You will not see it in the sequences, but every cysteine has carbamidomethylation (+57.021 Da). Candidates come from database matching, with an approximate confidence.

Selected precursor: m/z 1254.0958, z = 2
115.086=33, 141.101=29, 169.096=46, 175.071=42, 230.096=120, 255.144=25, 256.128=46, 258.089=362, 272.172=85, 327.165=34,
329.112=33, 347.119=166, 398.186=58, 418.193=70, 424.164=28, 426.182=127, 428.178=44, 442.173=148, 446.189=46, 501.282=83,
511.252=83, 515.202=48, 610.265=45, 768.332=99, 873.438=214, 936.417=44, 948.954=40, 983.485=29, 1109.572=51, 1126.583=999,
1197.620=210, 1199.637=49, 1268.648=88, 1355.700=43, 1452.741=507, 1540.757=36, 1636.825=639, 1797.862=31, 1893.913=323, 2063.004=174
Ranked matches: {"SSGDVPAPCPSPSAAPGVGSVEQTPR": 0.99}
Chemical formula: C104H167N31O39S | Monoisotopic mass: 2506.1758 Da | Precursor mass error: +0.5 ppm | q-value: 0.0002 | Observed mass: 2506.177 Da | Residues whose order the peaks leave open: G3-D4, P6-A7, P8-C9, P10-S11, P16-V18, G19-E22, Q23-T24, P25-R26
Peak annotations:
141.101	int(PA-CO)
169.096	int(PA)
175.071	b2
230.096	int(PC-CO)
255.144	y2-NH3
256.128	int(PSA)
258.089	int(PC)
272.172	y2
327.165	int(QTP)
329.112	b4-H2O
347.119	b4
418.193	a5
426.182	int(PAPC)
428.178	b5-H2O
442.173	int(PCPS)
446.189	b5
501.282	y4
511.252	int(PSPSAA)
610.265	int(PAPCPS)
873.438	y8
1109.572	y11-NH3
1126.583	y11
1197.620	y12
1268.648	y13
1355.700	y14
1452.741	y15
1636.825	y17
1893.913	y19

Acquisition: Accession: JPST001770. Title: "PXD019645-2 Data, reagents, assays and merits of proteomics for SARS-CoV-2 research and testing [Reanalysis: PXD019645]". Digestion: trypsin. The instrument used was Orbitrap Fusion Lumos.